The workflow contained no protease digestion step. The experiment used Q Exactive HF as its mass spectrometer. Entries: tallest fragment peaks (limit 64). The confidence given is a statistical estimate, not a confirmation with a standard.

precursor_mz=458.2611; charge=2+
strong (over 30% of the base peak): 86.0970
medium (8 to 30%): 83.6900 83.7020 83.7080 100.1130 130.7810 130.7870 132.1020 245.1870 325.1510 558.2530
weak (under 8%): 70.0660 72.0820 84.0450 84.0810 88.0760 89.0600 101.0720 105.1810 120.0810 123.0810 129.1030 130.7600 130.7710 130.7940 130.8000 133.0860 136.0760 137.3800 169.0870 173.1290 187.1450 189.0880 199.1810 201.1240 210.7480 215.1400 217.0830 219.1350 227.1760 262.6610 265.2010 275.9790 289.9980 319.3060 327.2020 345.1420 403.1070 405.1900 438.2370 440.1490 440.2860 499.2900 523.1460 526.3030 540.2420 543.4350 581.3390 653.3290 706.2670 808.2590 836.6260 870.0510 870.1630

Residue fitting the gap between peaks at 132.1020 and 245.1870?
The spacing comes out at 113.0850. That corresponds to leucine or isoleucine (L/I), residue mass 113.0841.

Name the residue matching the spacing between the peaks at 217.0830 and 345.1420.
The observed gap, 128.0590, agrees with the residue mass of glutamine (Q), 128.0586.

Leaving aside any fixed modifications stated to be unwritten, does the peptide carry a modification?
Modifications to report: none.

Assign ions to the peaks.
132.10	y1 +L
245.19	y2 +L
217.08	b2 +SE
345.14	b3 +Q
558.25	b6 +GGV
227.18	y2-H2O
540.24	b6-H2O
653.33	b7-H2O
189.09	a2
327.20	int(GGVL)
72.08	imm V
84.05	imm E-H2O
86.10	imm L/I
101.07	imm Q

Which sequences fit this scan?
1) SEQGGVLLL	high, 95%